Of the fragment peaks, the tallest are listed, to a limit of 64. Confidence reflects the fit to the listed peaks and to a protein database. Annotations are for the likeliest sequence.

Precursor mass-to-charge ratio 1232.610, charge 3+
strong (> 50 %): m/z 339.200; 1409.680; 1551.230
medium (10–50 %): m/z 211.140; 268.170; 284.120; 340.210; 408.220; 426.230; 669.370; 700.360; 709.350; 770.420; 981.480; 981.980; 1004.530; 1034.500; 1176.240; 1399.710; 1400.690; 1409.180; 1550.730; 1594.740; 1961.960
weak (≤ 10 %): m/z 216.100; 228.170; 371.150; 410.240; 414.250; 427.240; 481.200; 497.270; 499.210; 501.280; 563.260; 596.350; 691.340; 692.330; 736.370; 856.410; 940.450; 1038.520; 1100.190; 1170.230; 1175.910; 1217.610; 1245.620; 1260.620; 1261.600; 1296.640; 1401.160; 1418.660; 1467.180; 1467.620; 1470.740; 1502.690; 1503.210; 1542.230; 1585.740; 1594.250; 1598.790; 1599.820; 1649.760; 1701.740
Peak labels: 414.25 (y4), 501.28 (y5), 669.37 (y7), 770.42 (y8), 1004.53 (y10), 1245.62 (y13), 1399.71 (y15), 700.36 (y15++), 1470.74 (y16), 1598.79 (y17), 1961.96 (y20), 981.48 (y20++), 1260.62 (y26++), 1409.18 (y29++), 1550.73 (y32++), 1594.25 (y33++), 1175.91 (y36+++), 268.17 (b3), 596.35 (b6), 691.34 (y15-H2O++), 1400.69 (y29-NH3++), 1542.23 (y32-NH3++), 1585.74 (y33-NH3++), 1649.76 (y34-NH3++), 216.10 (internal ASG), 563.26 (internal PHEQA), 981.98 (y20++ M+1), 1409.68 (y29++ M+1), 1594.74 (y33++ M+1)
Rank 1: AVPIQSPADPEASGATELPHEQAPGPGSPHTPASPAAR (90%)
Share of listed intensity explained: 53% | Backbone bonds with an ion: 16 of 37 | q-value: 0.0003 | Organism: Rattus norvegicus | Precursor neutral mass: 3694.808 Da | Termini: one end was not made by the enzyme | Residues whose order the peaks leave open: A1-V2, I4-Q5, P7-D9, P10-A12, S13-L18, P19-E21, P24-G25, P26-S28, P29-H30, P32-A33, P35-R38

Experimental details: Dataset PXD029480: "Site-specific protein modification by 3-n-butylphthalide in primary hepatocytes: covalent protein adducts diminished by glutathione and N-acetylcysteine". Source organism: Rattus norvegicus. The protease used was trypsin. Acquired on Q Exactive HF-X.